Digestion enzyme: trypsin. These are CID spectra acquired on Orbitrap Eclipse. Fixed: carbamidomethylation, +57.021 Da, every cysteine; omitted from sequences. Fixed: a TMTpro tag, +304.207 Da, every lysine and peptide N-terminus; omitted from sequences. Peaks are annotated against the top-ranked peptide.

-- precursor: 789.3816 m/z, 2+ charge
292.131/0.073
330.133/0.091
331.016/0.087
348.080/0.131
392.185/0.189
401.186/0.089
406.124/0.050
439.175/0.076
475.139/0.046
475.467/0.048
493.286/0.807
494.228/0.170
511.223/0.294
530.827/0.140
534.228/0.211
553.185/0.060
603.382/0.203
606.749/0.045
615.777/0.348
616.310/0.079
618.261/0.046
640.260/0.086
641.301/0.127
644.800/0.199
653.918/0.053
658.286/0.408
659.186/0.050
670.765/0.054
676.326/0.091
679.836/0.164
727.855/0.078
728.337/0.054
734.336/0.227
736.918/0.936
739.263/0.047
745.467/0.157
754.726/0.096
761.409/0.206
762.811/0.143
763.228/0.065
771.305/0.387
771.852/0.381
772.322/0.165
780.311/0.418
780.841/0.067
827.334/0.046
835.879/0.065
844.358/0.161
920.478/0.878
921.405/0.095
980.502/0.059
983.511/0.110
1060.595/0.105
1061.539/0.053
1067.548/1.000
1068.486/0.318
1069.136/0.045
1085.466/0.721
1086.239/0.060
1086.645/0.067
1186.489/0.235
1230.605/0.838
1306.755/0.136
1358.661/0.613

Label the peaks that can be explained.
- 511.223: y(4)
- 658.286: y(5)
- 844.358: y(6)
- 1085.466: y(9)
- 1186.489: y(10)
- 493.286: b(2)
- 920.478: b(6)
- 1067.548: b(7)
- 1230.605: b(8)
- 1358.661: b(9)
- 330.133: y(3)-H2O
- 640.260: y(5)-H2O
- 827.334: y(6)-NH3
- 292.131: int(YQ)

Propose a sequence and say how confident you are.
- STPGSWFYQNS, 0.99

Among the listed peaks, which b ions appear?
b2, b6, b7, b8 and b9.